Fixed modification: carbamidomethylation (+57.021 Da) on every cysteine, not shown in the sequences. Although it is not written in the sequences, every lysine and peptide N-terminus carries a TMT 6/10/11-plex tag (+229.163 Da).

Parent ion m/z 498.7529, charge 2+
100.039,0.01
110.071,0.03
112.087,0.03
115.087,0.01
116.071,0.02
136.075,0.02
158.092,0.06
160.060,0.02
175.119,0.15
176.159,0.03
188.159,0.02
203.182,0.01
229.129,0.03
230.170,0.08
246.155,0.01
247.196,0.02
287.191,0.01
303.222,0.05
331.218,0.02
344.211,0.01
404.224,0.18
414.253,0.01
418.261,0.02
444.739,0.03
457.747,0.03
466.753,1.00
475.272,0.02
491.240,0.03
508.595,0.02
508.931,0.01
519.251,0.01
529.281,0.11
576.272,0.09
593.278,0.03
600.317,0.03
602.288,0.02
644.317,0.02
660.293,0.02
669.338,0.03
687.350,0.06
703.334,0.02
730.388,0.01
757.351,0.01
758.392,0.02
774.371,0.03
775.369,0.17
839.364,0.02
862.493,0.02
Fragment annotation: 175.119 [y1]; 246.155 [y2]; 404.224 [y4]; 519.251 [y5]; 331.218 [b1]; 593.278 [b3]; 158.092 [y1-NH3]; 229.129 [y2-NH3]; 602.288 [y6-CH4SO]; 414.253 [b2-CH4SO]; 529.281 [b3-CH4SO]; 600.317 [b4-CH4SO]; 687.350 [b5-CH4SO]; 758.392 [b6-CH4SO]; 303.222 [a1]; 466.753 [p-CH4SO++]; 112.087 [immonium R-NH3]; 230.170 [cleaved tag]
Candidates: {"TM[Oxidation]DASAR": "99%"}
Modifications: oxidation on M2
Monoisotopic mass: 995.4909 Da
Precursor mass error: +0.4 ppm
Explained intensity: 70%
Backbone bonds with an ion: 5 of 6
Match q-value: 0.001

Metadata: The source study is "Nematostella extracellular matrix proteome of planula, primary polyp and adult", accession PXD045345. Source species: Nematostella vectensis. Proteolytic enzyme: trypsin. Acquired on Q Exactive.